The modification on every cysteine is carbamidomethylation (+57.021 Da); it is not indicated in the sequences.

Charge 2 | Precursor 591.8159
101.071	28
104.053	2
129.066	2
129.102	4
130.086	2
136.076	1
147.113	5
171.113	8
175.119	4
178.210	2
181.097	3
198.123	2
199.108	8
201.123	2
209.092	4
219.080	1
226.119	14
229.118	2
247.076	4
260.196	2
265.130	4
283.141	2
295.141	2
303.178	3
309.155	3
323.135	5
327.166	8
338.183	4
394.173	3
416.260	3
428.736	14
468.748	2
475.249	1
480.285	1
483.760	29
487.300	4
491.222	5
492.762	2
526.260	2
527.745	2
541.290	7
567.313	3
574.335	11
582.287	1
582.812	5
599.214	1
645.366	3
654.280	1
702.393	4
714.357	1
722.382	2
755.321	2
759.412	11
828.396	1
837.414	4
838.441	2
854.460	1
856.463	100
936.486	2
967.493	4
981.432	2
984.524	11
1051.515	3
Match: TPQPGGASALQR
Confidence: near certain
Other contenders: none close
Modifications: none
Elemental formula: C49H83N17O17
Mass error: +1.7 ppm
Share of listed intensity explained: 77%
Specificity: one end was not made by the enzyme
Assigned peaks: imm Q = 101.071, int(GA) = 129.066, a2 = 171.113, y1 = 175.119, b2-H2O = 181.097, int(PQ-CO) = 198.123, b2 = 199.108, int(PQ) = 226.119, int(QPG) = 283.141, y2 = 303.178, b3-H2O = 309.155, b3 = 327.166, y3 = 416.260, y9²⁺ = 428.736, y10-H2O²⁺ = 483.760, y4 = 487.300, y10²⁺ = 492.762, y11²⁺ = 541.290, y5 = 574.335, precursor-H2O²⁺ = 582.812, y6 = 645.366, y7 = 702.393, y8 = 759.412, y9 = 856.463, y10-NH3 = 967.493, y10 = 984.524

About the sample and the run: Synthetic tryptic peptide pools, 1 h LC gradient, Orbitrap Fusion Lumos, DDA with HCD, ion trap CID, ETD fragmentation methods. The peptide ions were fragmented by HCD. No biological sample was used; the peptides were synthesised.